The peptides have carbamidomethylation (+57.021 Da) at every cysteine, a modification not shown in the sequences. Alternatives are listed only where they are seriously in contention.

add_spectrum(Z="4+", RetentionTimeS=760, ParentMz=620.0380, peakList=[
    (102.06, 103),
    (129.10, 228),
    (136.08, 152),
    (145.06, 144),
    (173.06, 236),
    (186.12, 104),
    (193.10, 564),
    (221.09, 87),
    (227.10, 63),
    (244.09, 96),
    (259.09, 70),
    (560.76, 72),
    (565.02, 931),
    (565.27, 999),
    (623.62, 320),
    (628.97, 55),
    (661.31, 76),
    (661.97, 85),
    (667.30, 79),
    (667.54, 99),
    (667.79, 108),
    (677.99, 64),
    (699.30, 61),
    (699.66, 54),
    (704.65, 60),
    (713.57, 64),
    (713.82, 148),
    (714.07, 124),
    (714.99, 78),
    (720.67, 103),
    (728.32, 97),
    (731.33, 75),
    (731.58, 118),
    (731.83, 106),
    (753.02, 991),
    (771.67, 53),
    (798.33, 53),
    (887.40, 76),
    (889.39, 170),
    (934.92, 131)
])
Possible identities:
1. GYPEEKKEEEGSANRRPEDQE (confidence 0.60)
2. none of these (confidence 0.40)
Ion assignments:
565.27 y19⁴⁺ M+1
753.02 y19³⁺
565.02 y19⁴⁺
193.10 a2
136.08 imm Y
102.06 imm E
720.67 y18³⁺
221.09 b2
887.40 y15²⁺
259.09 y2-NH3

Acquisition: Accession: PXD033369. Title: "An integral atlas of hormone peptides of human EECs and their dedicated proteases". Source species: Homo sapiens. Conditions of this sample: genotype: wild type. Proteolytic digestion was not part of the sample preparation. The mass spectrometer used for acquisition was Orbitrap Exploris 480.